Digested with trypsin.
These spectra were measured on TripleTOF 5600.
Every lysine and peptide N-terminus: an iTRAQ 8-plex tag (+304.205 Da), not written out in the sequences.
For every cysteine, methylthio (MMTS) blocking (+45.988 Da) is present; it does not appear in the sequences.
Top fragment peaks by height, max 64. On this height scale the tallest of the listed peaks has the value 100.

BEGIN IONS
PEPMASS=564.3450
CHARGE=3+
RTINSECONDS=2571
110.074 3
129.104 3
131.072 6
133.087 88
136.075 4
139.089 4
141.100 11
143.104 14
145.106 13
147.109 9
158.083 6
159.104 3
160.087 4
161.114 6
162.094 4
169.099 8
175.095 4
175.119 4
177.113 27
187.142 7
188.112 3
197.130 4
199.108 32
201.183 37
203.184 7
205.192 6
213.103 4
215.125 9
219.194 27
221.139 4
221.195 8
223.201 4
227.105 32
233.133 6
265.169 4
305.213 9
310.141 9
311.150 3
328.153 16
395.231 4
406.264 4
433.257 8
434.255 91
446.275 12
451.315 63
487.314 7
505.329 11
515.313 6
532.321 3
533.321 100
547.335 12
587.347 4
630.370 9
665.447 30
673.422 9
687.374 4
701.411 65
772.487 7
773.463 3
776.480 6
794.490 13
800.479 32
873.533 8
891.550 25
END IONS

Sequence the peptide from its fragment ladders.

Given a precursor m/z of 564.3450 and a charge of 3+, the neutral mass equals 1690.013 Da.

y ladder as read from the C-terminus, with water plus a proton (19.018) as the base:
y1 451.315: +432.297 = K(+304.21)
y3 665.447: +214.132 = perhaps L/I + T (order unknown)
y4 794.490: +129.043 = E
y5 891.550: +97.060 = P
Last y -> MH+ (whole peptide): 799.47 = residues left unassigned

b ions read from the N-terminal end; the starting point is a proton (1.007):
b1 434.255: +433.248 = E with the terminal +304.21
b2 533.321: +99.066 = V
b3 630.370: +97.049 = P
b4 701.411: +71.041 = A
b5 800.479: +99.068 = V

Together the steps give EVPAVPE[214.132]K, with each open stretch written as its mass.

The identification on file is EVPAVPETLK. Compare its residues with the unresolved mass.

Gap 214.132 -> TL (214.132)
Calculated mass 1690.013 Da; observed 1690.013 Da.

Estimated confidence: very strong
Fragment assignments: 533.321 -> b2; 434.255 -> b1; 701.411 -> b4; 451.315 -> y1; 800.479 -> b5; 665.447 -> y3; 891.550 -> y5; 794.490 -> y4; 446.275 -> y5(2+); 505.329 -> a2; 305.213 -> tag ion; 630.370 -> b3; 873.533 -> y5-H2O; 772.487 -> a5; 515.313 -> b2-H2O; 776.480 -> y4-H2O